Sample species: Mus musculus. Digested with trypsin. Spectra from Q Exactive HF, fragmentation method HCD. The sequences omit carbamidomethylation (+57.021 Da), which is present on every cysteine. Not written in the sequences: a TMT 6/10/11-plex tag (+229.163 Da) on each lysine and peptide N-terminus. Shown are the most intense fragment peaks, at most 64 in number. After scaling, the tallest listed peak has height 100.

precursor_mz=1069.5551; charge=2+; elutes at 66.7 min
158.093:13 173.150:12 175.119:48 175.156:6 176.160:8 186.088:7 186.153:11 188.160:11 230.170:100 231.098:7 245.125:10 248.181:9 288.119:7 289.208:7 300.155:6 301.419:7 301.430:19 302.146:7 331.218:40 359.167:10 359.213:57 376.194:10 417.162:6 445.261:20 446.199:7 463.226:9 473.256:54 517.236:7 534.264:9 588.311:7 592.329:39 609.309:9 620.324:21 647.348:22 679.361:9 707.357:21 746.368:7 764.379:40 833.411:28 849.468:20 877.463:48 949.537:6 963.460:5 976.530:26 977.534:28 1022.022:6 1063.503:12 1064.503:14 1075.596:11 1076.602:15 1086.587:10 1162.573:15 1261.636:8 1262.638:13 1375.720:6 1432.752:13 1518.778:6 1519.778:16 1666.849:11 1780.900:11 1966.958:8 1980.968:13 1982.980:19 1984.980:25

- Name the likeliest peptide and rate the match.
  {"ENFSGLVVTEGELASGGSR": "firm, 99%"}

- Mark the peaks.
  m/z 175.119: y1+
m/z 376.194: y4+
m/z 463.226: y5+
m/z 534.264: y6+
m/z 647.348: y7+
m/z 833.411: y9+
m/z 1063.503: y11+
m/z 1162.573: y12+
m/z 1261.636: y13+
m/z 1518.778: y16+
m/z 359.213: b1+
m/z 473.256: b2+
m/z 620.324: b3+
m/z 707.357: b4+
m/z 764.379: b5+
m/z 877.463: b6+
m/z 976.530: b7+
m/z 1075.596: b8+
m/z 158.093: y1-NH3+
m/z 245.125: y2-NH3+
m/z 302.146: y3-NH3+
m/z 359.167: y4-NH3+
m/z 446.199: y5-NH3+
m/z 517.236: y6-NH3+
m/z 746.368: b5-H2O+
m/z 331.218: a1+
m/z 445.261: a2+
m/z 592.329: a3+
m/z 679.361: a4+
m/z 849.468: a6+
m/z 231.098: int TE
m/z 288.119: int TEG
m/z 300.155: int GEL
m/z 417.162: int TEGE
m/z 230.170: cleaved tag
m/z 977.534: b7+ iso1
m/z 1064.503: y11+ iso1